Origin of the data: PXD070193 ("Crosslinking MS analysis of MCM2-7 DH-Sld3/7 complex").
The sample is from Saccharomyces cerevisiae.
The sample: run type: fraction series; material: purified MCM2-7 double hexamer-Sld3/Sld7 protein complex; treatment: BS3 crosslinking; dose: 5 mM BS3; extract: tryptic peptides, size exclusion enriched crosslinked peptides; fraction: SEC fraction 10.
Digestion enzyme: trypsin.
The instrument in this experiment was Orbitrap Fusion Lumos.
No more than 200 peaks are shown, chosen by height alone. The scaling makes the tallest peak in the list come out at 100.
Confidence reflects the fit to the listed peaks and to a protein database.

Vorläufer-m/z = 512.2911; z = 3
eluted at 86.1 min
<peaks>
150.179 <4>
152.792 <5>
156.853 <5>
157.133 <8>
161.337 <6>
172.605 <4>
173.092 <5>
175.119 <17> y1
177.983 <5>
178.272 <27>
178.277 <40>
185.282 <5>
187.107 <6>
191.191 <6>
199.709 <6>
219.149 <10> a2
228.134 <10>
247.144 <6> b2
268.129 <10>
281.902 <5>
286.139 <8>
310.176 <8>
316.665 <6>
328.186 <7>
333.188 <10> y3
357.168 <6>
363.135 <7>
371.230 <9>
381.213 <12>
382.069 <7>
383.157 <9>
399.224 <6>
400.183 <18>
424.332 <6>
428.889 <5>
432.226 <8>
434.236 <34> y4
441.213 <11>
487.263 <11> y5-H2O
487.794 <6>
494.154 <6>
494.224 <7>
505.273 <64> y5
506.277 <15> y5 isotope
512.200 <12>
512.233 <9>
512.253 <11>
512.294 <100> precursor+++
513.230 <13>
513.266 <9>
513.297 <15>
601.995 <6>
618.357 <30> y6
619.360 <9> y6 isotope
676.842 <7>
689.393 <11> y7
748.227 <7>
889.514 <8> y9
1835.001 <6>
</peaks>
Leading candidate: FVLNTASLAIATTGR (confident, 99%)
Formula: C68H115N19O21 | Precursor mass error: -0.0 ppm | From protein: DNA replication licensing factor MCM3 (MCM3, P24279) | Measured neutral mass: 1533.851 Da